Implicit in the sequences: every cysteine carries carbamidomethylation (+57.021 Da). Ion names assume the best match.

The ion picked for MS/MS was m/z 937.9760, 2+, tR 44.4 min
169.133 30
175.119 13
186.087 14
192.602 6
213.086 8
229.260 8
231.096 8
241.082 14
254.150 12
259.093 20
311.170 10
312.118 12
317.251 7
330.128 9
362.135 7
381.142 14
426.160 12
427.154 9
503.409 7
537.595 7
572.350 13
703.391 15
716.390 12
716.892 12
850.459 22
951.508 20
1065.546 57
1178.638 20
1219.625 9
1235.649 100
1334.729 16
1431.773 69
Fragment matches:
y1 175.12
y5 572.35
y6 703.39
y7 850.46
y8 951.51
y9 1065.55
y10 1178.64
y11 1235.65
y12 1334.73
y13 1431.77
y13²⁺ 716.39
b2 259.09
b3 330.13
b2-H2O 241.08
b3-H2O 312.12
b4-H2O 426.16
a2 231.10
internal AN 186.09
internal PVG 254.15
internal NPV 311.17
y13²⁺+i 716.89
Peptide matches: {"EEANPVGLNTFMGNILR": 0.99}
Formula: C81H131N23O26S
Monoisotopic mass: 1873.9356 Da
Matched intensity: 81%
Backbone bonds with an ion: 12 of 16
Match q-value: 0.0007
Neutral mass: 1873.937 Da

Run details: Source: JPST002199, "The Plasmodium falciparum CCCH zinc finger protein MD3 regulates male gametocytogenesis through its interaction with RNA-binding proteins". BioID proximity labelling in gametocytes, streptavidin enrichment of biotinylated proteins, then LC-MS/MS proteomics. Experimental condition: organism: Plasmodium falciparum. Digestion was done with trypsin. These are HCD spectra.